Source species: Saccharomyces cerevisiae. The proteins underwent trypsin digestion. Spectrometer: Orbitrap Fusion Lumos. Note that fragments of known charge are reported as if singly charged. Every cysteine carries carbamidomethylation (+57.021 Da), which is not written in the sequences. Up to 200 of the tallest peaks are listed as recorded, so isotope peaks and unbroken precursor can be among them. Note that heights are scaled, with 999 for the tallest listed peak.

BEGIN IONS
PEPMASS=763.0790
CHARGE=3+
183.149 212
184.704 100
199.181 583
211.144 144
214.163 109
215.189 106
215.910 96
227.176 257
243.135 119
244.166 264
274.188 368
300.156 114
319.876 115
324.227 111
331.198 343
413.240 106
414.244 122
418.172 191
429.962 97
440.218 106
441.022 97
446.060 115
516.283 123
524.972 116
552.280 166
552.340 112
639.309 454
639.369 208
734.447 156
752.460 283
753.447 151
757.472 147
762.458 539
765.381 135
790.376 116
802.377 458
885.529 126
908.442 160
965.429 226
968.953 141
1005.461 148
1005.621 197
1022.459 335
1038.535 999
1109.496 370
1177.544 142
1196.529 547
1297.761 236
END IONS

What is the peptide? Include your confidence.
LIPLILDSLLSSGYYSYDVR
Certainty: confident
Other candidates: none in contention

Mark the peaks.
a2 = 199.18, b2 = 227.18, y2 = 274.19, b3 = 324.23, y4 = 552.28, int PLILD = 552.34, y5 = 639.31, int PLILDS = 639.37, y6 = 802.38, y7 = 965.43, y8 = 1022.46, y9 = 1109.50, y10 = 1196.53

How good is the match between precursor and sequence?
The calculated m/z comes out at 763.0789, for an error of +0.2 ppm.

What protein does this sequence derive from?
Polyphosphatidylinositol phosphatase INP53 (INP53, Q12271), residues 386 to 405.